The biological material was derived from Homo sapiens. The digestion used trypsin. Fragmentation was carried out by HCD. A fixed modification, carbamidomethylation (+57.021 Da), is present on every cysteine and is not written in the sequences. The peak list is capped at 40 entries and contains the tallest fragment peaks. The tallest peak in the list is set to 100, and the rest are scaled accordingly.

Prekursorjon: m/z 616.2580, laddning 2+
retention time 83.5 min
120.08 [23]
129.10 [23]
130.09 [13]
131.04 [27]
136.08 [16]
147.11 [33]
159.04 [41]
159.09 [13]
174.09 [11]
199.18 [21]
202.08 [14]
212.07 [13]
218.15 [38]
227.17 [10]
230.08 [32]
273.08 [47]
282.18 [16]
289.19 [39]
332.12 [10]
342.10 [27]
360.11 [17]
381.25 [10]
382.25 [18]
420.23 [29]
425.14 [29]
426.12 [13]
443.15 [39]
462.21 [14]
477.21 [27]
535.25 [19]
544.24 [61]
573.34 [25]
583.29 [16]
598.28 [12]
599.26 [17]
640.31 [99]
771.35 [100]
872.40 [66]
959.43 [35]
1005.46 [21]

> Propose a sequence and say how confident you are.
1. [Carbamyl]-DNSTMGYMAAK (confidence 99%)

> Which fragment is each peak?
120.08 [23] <?>
129.10 [23] <y1-H2O>
130.09 [13] <y1-NH3>
131.04 [27] <a1>
136.08 [16] <immonium Y>
147.11 [33] <y1>
159.04 [41] <b1>
159.09 [13] <?>
174.09 [11] <int(NS-CO)>
199.18 [21] <?>
202.08 [14] <int(NS)>
212.07 [13] <?>
218.15 [38] <y2>
227.17 [10] <?>
230.08 [32] <?>
273.08 [47] <b2>
282.18 [16] <?>
289.19 [39] <y3>
332.12 [10] <a3>
342.10 [27] <b3-H2O>
360.11 [17] <b3>
381.25 [10] <?>
382.25 [18] <?>
420.23 [29] <y4>
425.14 [29] <?>
426.12 [13] <?>
443.15 [39] <b4-H2O>
462.21 [14] <?>
477.21 [27] <?>
535.25 [19] <?>
544.24 [61] <?>
573.34 [25] <?>
583.29 [16] <y5>
598.28 [12] <?>
599.26 [17] <?>
640.31 [99] <y6>
771.35 [100] <y7>
872.40 [66] <y8>
959.43 [35] <y9>
1005.46 [21] <?>

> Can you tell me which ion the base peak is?
The ion y7 gives the peak at m/z 771.35; it corresponds to the last 7 residues (MGYMAAK), charge 1+.

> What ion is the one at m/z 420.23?
That peak, m/z 420.23, is y4: the last 4 residues (MAAK), charge 1+.

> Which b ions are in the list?
b1, b2 and b3.